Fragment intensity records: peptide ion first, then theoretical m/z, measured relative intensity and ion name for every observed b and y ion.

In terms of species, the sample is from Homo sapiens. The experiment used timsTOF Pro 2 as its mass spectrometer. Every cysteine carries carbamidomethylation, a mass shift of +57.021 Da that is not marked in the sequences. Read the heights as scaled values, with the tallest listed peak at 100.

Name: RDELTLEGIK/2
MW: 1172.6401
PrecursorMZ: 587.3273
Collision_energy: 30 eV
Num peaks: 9
317.218 64 y3
559.345 43 y5
615.310 100 b5
728.394 46 b6
773.477 28 y7
857.436 46 b7
914.458 7 b8
1017.546 7 y9
1027.542 52 b9

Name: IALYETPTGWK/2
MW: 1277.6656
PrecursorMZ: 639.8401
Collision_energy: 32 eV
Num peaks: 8
390.214 49 y3
588.314 44 y5
689.362 58 y6
691.366 43 b6
818.404 87 y7
981.468 100 y8
1094.552 62 y9
1165.589 46 y10

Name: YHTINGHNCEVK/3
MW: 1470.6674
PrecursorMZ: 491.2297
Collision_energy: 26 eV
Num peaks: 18
301.130 39 b2
393.682 5 y6^2+
402.177 23 b3
469.217 23 b8^2+
479.214 75 y8^2+
535.254 10 y4
535.756 3 y9^2+
549.233 69 b9^2+
586.280 100 y10^2+
613.754 48 b10^2+
649.297 33 y5
654.809 21 y11^2+
663.288 65 b11^2+
686.326 28 b6
786.356 16 y6
843.378 43 y7
957.421 46 y8
1070.505 23 y9

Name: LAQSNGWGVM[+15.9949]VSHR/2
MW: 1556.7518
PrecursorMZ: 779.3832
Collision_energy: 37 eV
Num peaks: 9
312.178 67 y2
313.187 60 b3
399.210 95 y3
400.219 100 b4
498.278 75 y4
1060.488 65 b10
1159.556 55 b11
1245.579 45 y11
1246.589 52 b12

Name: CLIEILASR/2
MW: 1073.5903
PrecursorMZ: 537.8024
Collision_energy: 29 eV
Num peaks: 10
262.151 48 y2
274.122 96 b2
333.188 74 y3
387.206 68 b3
446.272 100 y4
516.249 60 b4
559.356 72 y5
688.399 69 y6
801.483 65 y7
914.567 52 y8

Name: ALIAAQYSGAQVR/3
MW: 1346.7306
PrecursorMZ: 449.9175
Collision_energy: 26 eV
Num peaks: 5
369.250 46 b4
530.305 100 y5
617.337 56 y6
780.400 82 y7
979.496 53 y9